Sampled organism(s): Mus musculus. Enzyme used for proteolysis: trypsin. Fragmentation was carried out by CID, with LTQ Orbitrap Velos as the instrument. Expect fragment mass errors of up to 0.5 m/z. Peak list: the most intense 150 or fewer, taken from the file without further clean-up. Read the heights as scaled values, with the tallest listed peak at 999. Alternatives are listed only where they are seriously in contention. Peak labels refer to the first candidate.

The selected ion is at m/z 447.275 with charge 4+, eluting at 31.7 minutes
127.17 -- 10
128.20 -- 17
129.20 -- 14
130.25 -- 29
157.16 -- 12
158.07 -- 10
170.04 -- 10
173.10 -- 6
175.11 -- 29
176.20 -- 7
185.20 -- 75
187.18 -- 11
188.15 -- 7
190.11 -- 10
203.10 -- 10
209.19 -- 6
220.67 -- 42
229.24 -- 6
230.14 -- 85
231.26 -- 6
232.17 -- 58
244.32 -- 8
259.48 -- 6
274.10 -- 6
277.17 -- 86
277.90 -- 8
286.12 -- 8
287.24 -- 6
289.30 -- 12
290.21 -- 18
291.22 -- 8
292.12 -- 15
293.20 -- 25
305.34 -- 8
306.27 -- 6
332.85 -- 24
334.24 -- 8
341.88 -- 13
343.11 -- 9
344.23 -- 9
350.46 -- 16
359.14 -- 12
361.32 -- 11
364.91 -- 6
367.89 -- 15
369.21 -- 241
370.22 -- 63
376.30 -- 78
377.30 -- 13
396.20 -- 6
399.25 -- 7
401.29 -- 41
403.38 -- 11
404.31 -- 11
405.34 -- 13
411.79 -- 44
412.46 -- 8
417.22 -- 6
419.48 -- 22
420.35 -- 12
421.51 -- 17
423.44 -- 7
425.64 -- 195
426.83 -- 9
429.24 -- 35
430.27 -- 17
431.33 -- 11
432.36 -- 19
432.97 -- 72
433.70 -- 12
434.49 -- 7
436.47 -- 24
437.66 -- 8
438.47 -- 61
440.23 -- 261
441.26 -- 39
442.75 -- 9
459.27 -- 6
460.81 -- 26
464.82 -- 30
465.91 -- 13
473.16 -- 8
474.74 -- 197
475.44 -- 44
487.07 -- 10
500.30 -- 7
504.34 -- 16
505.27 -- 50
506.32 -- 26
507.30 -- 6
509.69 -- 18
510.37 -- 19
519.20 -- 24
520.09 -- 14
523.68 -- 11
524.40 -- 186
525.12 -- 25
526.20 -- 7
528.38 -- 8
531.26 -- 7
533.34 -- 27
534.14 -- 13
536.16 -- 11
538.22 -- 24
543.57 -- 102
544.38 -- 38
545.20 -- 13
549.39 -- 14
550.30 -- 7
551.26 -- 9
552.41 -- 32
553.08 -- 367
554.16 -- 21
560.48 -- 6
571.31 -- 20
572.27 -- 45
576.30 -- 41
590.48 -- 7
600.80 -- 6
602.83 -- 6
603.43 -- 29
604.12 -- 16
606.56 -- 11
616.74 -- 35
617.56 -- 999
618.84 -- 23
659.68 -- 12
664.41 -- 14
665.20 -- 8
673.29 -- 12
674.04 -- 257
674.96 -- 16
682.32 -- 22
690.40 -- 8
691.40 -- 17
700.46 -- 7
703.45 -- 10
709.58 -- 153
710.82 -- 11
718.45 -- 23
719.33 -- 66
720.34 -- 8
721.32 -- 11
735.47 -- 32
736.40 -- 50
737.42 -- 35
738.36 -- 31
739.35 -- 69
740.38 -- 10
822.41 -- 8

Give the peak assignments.
  175.11 y1
  232.17 y2
  369.21 y3
  440.23 y4
  277.17 y5(2+)
  682.32 y6
  739.35 y7
  474.74 b4(2+)
  524.40 b5(2+)
  553.08 b6(2+)
  617.56 b7(2+)
  674.04 b8(2+)
  709.58 b9(2+)
  543.57 y10(2+) or b6-18(2+)
  441.26 y4 iso1
  740.38 y7 iso1

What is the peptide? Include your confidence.
#1 (tmt)-K(tmt)LTFVGELAHGR [99%]

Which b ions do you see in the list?
b4, b5, b6, b7, b8 and b9.

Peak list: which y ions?
y1, y2, y3, y4, y5, y6 and y7.

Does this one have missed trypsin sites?
Yes, 1: after K1.